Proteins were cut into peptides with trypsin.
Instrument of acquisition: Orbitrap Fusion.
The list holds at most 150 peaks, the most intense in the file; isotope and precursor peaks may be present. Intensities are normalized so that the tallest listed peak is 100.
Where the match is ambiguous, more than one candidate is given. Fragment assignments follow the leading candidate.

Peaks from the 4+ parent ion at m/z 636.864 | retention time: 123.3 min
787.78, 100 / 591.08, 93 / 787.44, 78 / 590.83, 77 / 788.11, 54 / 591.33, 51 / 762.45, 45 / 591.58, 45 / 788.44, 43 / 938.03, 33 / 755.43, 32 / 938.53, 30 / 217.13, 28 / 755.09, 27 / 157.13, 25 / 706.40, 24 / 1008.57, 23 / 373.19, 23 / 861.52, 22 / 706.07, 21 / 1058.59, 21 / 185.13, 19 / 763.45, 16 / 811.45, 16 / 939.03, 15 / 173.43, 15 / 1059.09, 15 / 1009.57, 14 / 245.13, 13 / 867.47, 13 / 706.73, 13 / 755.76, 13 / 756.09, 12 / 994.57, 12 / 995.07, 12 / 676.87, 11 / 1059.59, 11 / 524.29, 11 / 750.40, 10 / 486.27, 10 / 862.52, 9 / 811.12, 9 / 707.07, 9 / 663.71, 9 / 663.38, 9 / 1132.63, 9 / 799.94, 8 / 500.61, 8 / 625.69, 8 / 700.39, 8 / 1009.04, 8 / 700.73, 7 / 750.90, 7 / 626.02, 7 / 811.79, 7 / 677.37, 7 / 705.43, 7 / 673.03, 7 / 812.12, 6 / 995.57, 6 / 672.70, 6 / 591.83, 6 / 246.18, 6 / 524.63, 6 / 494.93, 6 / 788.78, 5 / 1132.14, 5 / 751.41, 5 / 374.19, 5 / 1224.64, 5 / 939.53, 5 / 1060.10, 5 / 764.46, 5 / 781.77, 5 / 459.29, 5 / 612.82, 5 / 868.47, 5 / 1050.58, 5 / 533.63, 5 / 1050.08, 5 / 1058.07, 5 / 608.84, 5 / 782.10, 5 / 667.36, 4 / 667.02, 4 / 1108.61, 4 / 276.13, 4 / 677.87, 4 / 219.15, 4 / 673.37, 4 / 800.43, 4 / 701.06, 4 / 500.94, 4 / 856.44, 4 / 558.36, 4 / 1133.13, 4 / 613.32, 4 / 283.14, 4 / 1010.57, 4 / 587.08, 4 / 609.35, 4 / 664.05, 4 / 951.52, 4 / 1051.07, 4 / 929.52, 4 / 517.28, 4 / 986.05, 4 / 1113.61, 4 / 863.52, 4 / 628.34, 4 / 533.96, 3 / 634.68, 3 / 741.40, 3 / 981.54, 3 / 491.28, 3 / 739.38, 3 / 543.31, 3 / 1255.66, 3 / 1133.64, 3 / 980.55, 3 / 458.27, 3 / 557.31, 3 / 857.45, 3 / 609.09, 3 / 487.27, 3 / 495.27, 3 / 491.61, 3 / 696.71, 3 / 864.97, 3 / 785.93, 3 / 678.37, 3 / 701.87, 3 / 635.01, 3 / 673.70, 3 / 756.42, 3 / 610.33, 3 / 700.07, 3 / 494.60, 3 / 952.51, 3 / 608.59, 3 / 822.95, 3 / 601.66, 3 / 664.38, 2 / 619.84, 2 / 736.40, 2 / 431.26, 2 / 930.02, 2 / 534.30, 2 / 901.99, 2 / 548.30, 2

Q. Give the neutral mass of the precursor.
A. 2543.427 Da. Working: subtract the proton mass 1.00728 from the m/z, then multiply by 4.

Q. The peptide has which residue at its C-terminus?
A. The residue is lysine (K).

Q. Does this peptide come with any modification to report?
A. None.

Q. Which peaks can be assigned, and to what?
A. 246.18 = y2, 459.29 = y4, 558.36 = y5, 705.43 = y6, 762.45 = y7, 861.52 = y8, 431.26 = y8 2+, 1008.57 = y9, 938.03 = y16 2+, 625.69 = y16 3+, 994.57 = y17 2+, 663.38 = y17 3+, 1058.59 = y18 2+, 706.07 = y18 3+, 1132.14 = y19 2+, 755.09 = y19 3+, 787.44 = y20 3+, 590.83 = y20 4+, 811.12 = y21 3+, 608.59 = y21 4+, 185.13 = b2, 557.31 = b5, 929.52 = y16-NH3 2+, 986.05 = y17-NH3 2+, 1050.08 = y18-NH3 2+, 157.13 = a2, 217.13 = internal PF-CO, 245.13 = internal PF, 276.13 = internal FQ, 373.19 = internal PFQ, 486.27 = internal PFQL, 610.33 = internal PIREN, 374.19 = internal PFQ M+1, 487.27 = internal PFQL M+1, 591.08 = y20 4+ M+1, 591.33 = y20 4+ M+2, 591.58 = y20 4+ M+3, 608.84 = y21 4+ M+1, 609.09 = y21 4+ M+2, 609.35 = y21 4+ M+3, 626.02 = y16 3+ M+1, 663.71 = y17 3+ M+1, 664.05 = y17 3+ M+2, 664.38 = y17 3+ M+3, 706.40 = y18 3+ M+1, 706.73 = y18 3+ M+2, 707.07 = y18 3+ M+3, 755.43 = y19 3+ M+1, 755.76 = y19 3+ M+2, 756.09 = y19 3+ M+3, 763.45 = y7 M+1, 764.46 = y7 M+2, 787.78 = y20 3+ M+1, 788.11 = y20 3+ M+2, 788.44 = y20 3+ M+3, 811.45 = y21 3+ M+1, 811.79 = y21 3+ M+2, 812.12 = y21 3+ M+3, 862.52 = y8 M+1, 930.02 = y16-NH3 2+ M+1, 938.53 = y16 2+ M+1, 939.03 = y16 2+ M+2, 939.53 = y16 2+ M+3, 995.07 = y17 2+ M+1, 995.57 = y17 2+ M+2, 1009.57 = y9 M+1, 1010.57 = y9 M+2, 1059.09 = y18 2+ M+1, 1059.59 = y18 2+ M+2, 1060.10 = y18 2+ M+3, 1132.63 = y19 2+ M+1, 1133.13 = y19 2+ M+2, 1133.64 = y19 2+ M+3

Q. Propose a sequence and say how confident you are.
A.
1. IAPFQLPIRENEKFVGFVNVVK 99%